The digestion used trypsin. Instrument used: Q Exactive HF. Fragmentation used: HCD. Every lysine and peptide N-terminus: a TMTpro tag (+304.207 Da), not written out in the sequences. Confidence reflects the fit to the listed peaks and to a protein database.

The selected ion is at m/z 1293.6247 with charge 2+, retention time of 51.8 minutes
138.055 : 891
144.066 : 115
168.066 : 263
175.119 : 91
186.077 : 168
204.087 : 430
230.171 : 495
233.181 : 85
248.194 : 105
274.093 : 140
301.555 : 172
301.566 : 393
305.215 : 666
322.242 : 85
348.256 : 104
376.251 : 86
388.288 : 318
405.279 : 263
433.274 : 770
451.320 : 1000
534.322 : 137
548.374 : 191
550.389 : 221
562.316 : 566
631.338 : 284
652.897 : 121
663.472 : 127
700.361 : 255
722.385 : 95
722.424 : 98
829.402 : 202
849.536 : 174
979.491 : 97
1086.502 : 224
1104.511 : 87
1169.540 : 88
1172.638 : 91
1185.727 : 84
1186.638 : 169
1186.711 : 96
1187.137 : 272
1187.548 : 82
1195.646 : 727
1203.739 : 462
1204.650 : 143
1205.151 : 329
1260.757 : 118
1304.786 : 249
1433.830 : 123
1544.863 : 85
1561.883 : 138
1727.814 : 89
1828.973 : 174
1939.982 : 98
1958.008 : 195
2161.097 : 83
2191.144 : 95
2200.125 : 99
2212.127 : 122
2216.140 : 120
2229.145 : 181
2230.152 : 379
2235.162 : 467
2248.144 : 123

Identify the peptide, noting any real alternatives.
QES[Phospho]S[Phospho]EQETPTRGELVK
Match probability: 99%

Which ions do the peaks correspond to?
451.320: y1, 550.389: y2, 663.472: y3, 849.536: y5, 1203.739: y8, 1304.786: y9, 652.897: y9^2, 1433.830: y10, 1561.883: y11, 433.274: b1, 562.316: b2, 1185.727: y8-H2O, 1186.711: y8-NH3, 1544.863: y11-NH3, 631.338: b3-H3PO4, 405.279: a1, 534.322: a2, 305.215: intact tag

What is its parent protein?
Spectrin beta chain (Sptbn4, Q8VIE5), residues 2299 to 2314.

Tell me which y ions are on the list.
y1, y2, y3, y5, y8, y9, y10 and y11.

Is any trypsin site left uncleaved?
Yes; the enzyme missed 1, after R11.

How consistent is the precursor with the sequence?
Calculation gives m/z 1293.6209, hence an error of +2.9 ppm.